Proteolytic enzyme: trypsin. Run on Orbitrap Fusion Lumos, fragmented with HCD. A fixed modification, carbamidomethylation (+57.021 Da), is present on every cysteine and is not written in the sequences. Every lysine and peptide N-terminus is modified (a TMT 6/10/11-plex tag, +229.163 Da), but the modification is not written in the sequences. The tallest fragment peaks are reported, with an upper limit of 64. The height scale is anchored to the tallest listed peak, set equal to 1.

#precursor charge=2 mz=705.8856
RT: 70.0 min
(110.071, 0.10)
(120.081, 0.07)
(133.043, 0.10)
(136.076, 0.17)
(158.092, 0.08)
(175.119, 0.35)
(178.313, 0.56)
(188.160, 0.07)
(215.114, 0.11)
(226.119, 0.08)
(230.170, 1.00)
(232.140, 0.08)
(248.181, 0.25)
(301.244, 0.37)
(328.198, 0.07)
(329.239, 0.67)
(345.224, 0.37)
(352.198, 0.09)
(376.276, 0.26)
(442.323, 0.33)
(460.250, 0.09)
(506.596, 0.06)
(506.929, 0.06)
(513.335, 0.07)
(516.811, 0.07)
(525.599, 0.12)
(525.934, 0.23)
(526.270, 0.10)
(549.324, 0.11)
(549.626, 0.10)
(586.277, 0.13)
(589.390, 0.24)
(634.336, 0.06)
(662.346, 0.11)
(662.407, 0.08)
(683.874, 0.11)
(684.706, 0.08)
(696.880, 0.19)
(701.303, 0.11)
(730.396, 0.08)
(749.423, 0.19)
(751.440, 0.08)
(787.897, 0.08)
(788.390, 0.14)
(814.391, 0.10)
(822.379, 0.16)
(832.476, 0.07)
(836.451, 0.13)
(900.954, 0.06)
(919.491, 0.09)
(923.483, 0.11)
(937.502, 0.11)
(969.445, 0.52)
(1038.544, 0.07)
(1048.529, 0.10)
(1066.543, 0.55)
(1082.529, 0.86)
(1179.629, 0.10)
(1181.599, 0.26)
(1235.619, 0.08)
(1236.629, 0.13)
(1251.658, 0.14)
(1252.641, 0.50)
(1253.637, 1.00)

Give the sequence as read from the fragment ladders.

The precursor m/z of 705.8856 at charge 2+ translates to a neutral mass of 1409.757 Da.

y series, read from the C-terminus, beginning at water plus a proton (19.018):
y1 175.119: +156.101 = R
y2 232.140: +57.021 = G
y3 345.224: +113.084 = L/I
y? 662.346: +317.122 = maybe M + W; order not shown
y? 822.379: +160.033 = C(+57.02)
y? 969.445: +147.066 = F
y? 1082.529: +113.084 = L/I
MH+ exceeds the last y ion by 328.23, corresponding to V with the terminal +229.16

The b-ion series, read from the N-terminus, with a start of 1.007 (one proton):
b1 329.239: +328.232 = V with the terminal +229.16
b2 442.323: +113.084 = L/I
b3 589.390: +147.067 = F
b4 749.423: +160.033 = C(+57.02)
b5 836.451: +87.028 = S
b6 937.502: +101.051 = T
b7 1066.543: +129.041 = E
b8 1179.629: +113.086 = L/I
From: last b ion; to: whole peptide (MH+ - H2O); difference: 213.12 = maybe G + R, or N + V; order not shown

The peptide comes out as VLFCSTEIGR, calculated mass 1409.754 Da. Note that the steps do not separate L from I.

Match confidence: firm
Annotation:
| m/z | ion |
|---|---|
| 120.081 | imm. F |
| 133.043 | imm. C(cam) |
| 158.092 | y(1)-NH3 |
| 175.119 | y(1) |
| 215.114 | y(2)-NH3 |
| 230.170 | cleaved tag |
| 232.140 | y(2) |
| 301.244 | a(1) |
| 328.198 | y(3)-NH3 |
| 329.239 | b(1) |
| 345.224 | y(3) |
| 442.323 | b(2) |
| 589.390 | b(3) |
| 662.346 | y(6) |
| 696.880 | parent-H2O(2+) |
| 749.423 | b(4) |
| 822.379 | y(7) |
| 836.451 | b(5) |
| 919.491 | b(6)-H2O |
| 937.502 | b(6) |
| 969.445 | y(8) |
| 1038.544 | a(7) |
| 1048.529 | b(7)-H2O |
| 1066.543 | b(7) |
| 1082.529 | y(9) |
| 1179.629 | b(8) |